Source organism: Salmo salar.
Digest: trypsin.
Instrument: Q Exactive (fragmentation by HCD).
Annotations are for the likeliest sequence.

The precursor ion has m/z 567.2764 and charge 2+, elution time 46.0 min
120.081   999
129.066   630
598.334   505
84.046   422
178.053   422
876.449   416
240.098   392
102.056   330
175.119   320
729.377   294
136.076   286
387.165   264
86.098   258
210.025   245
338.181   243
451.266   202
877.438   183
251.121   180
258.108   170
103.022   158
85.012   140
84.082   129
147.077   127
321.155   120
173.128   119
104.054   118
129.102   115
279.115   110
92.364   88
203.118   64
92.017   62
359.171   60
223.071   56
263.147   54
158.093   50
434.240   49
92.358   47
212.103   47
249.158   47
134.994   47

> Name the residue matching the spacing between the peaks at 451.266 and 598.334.
The step is 147.068; phenylalanine (F) has residue mass 147.068 and matches it.

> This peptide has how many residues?
It has 8 residues.

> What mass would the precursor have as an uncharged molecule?
1132.538 Da, obtained as 2 × (m/z − 1.00728).

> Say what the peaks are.
| m/z | ion |
|---|---|
| 175.119 | y(1) |
| 338.181 | y(2) |
| 451.266 | y(3) |
| 598.334 | y(4) |
| 729.377 | y(5) |
| 876.449 | y(6) |
| 258.108 | b(2) |
| 158.093 | y(1)-17 |
| 321.155 | y(2)-17 |
| 434.240 | y(3)-17 |
| 240.098 | b(2)-18 |
| 387.165 | b(3)-18 |
| 102.056 | a(1) |
| 251.121 | internal-FM-28 |
| 279.115 | internal-FM |
| 84.046 | immonium E-18 |
| 86.098 | immonium L/I |
| 104.054 | immonium M |
| 120.081 | immonium F |
| 136.076 | immonium Y |

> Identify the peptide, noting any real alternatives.
EQFMFLYR [99%]

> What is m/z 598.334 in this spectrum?
Peak at m/z 598.334, assigned y(4): the last 4 residues (FLYR), charge 1+.

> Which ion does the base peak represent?
What appears at m/z 120.081 is immonium F, namely the immonium ion of phenylalanine.

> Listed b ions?
b2.